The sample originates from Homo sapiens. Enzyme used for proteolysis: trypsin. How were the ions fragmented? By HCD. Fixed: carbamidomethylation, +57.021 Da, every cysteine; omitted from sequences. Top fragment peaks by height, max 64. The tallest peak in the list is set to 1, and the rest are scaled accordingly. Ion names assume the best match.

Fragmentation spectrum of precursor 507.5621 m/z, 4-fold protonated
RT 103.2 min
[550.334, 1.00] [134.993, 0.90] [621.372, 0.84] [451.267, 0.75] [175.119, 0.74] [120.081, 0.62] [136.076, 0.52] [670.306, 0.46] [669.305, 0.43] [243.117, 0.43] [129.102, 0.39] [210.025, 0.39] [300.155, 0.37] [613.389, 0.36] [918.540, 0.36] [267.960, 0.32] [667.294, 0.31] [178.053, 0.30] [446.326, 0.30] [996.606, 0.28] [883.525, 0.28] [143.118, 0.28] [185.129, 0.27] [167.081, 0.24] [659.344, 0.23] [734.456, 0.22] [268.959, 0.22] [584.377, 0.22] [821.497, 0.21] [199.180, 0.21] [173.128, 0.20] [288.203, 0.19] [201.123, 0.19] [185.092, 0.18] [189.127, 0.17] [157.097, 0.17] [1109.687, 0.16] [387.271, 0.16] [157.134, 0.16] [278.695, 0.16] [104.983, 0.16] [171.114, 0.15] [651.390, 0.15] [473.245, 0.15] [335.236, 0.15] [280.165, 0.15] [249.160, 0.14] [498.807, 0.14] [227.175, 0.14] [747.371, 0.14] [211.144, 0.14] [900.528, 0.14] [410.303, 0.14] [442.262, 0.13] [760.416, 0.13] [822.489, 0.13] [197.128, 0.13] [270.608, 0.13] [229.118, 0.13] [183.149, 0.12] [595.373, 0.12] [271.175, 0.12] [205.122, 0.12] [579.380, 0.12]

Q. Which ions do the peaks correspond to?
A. 129.102 b2^2; 136.076 immonium Y; 175.119 y1; 271.175 y2-17; 288.203 y2; 300.155 internal LAD; 442.262 b8^2; 451.267 y3; 498.807 b9^2; 550.334 y4; 584.377 b5; 621.372 y5; 734.456 y6; 883.525 b8; 900.528 y8-18; 918.540 y8; 996.606 b9; 1109.687 b10

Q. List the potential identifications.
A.
1) KKDVILADLLPSLAVYLR (confidence 0.99)

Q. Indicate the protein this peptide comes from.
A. Dehydrogenase/reductase SDR family member 7B (DHRS7B, Q6IAN0), residues 284 to 301.

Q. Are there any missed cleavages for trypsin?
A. 2 in total, after K1 and K2.

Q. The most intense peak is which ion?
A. The ion y4 gives the peak at m/z 550.334; it corresponds to the last 4 residues (VYLR), charge 1+.